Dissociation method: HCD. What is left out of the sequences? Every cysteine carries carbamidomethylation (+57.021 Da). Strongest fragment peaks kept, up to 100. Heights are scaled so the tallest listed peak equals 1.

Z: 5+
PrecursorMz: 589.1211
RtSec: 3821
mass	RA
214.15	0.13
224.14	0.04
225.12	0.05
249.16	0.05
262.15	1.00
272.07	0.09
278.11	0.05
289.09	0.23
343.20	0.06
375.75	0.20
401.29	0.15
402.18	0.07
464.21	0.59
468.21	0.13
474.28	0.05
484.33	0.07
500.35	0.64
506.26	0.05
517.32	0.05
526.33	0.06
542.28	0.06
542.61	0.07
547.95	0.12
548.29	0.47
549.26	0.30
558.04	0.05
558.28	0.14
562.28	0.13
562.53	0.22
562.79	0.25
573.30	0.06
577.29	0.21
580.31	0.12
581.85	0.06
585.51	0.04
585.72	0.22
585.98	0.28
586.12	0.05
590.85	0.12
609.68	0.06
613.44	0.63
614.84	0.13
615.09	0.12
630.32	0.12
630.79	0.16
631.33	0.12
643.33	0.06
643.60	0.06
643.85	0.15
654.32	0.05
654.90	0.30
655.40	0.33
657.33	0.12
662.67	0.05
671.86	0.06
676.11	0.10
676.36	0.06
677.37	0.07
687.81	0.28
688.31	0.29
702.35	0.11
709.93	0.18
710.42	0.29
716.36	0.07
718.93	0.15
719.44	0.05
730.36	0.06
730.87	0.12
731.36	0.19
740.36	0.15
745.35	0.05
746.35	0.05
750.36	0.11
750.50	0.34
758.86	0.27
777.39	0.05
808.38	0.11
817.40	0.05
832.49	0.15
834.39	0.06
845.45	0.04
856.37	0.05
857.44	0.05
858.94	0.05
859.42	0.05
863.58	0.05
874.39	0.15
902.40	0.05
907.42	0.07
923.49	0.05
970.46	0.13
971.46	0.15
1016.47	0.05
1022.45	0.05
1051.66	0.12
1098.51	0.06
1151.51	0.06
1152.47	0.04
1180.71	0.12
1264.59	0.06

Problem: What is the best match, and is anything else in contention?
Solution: QLEDGRTLSDYNIQKESTLHLVLRL (confidence 99%)

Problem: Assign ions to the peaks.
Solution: a2 214.15, b2-H2O 224.14, b2-NH3 225.12, internal YN 278.11, y6^2+ 375.75, y3 401.29, b4-H2O 468.21, y4 500.35, y13^3+ 517.32, y9^2+ 526.33, b10-H2O^2+ 549.26, y10-H2O^2+ 581.85, precursor-H2O^5+ 585.51, precursor-NH3^5+ 585.72, y10^2+ 590.85, y15^3+ 609.68, y5 613.44, b11-H2O^2+ 630.79, y11^2+ 654.90, y11^2+ isotope 655.40, b12-H2O^2+ 687.81, b12-NH3^2+ 688.31, y12-H2O^2+ 709.93, y12-NH3^2+ 710.42, y12^2+ 718.93, b19^3+ 731.36, y6 750.50, b14-H2O^2+ 808.38, y14^2+ 832.49, y7 863.58, y9 1051.66, b10-NH3 1098.51, y10 1180.71

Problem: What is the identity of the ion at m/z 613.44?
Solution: m/z 613.44 = y5; the last 5 residues (LVLRL), charge 1+.

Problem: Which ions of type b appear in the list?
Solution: b19.

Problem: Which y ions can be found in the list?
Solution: y3, y4, y5, y6, y7, y9, y10, y11, y12, y13, y14 and y15.